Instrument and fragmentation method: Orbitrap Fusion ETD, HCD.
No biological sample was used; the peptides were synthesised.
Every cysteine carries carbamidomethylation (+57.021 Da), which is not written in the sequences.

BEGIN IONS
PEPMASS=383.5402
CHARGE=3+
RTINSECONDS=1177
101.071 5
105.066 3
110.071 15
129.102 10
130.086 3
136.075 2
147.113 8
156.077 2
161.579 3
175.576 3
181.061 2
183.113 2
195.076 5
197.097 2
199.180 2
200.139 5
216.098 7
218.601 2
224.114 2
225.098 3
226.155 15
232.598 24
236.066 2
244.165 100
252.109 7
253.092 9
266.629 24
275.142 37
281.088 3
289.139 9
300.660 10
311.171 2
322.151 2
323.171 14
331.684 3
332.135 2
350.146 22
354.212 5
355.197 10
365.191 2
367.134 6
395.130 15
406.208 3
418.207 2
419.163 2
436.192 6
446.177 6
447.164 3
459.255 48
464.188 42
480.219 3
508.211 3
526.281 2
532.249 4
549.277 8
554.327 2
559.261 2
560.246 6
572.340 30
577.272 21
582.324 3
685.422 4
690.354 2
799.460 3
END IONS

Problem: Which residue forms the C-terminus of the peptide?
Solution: K, lysine.

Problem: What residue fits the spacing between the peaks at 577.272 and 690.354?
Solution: The separation is 113.082, consistent with leucine or isoleucine (L/I) at residue mass 113.084.

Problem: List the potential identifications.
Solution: PDHNLLSQPK (very strong)

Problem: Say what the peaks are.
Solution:
| m/z | ion |
|---|---|
| 147.113 | y1 +K |
| 244.165 | y2 +P |
| 459.255 | y4 +SQ |
| 572.340 | y5 +L |
| 685.422 | y6 +L |
| 799.460 | y7 +N |
| 526.281 | y9++ +DH |
| 350.146 | b3 +PDH |
| 175.576 | b3++ |
| 464.188 | b4 +N |
| 232.598 | b4++ |
| 577.272 | b5 +L |
| 289.139 | b5++ |
| 690.354 | b6 +L |
| 129.102 | y1-H2O |
| 130.086 | y1-NH3 |
| 226.155 | y2-H2O |
| 354.212 | y3-H2O |
| 355.197 | y3-NH3 |
| 554.327 | y5-H2O |
| 195.076 | b2-H2O |
| 332.135 | b3-H2O |
| 446.177 | b4-H2O |
| 447.164 | b4-NH3 |
| 559.261 | b5-H2O |
| 560.246 | b5-NH3 |
| 322.151 | a3 |
| 436.192 | a4 |
| 549.277 | a5 |
| 216.098 | int. SQ |
| 224.114 | int. HN-CO |
| 225.098 | int. DH-CO |
| 252.109 | int. HN |
| 253.092 | int. DH |
| 365.191 | int. HNL |
| 367.134 | int. DHN |
| 480.219 | int. DHNL |
| 101.071 | immonium Q |
| 110.071 | immonium H |

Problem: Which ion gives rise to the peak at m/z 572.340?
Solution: The peak at m/z 572.340 comes from y5, that is, the last 5 residues (LSQPK), charge 1+.

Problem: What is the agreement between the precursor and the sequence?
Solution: The mass error is +0.2 ppm, as the calculated m/z is 383.5401.

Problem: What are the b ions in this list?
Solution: b3, b4, b5 and b6.

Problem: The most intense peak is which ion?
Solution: What appears at m/z 244.165 is y2, namely the last 2 residues (PK), charge 1+.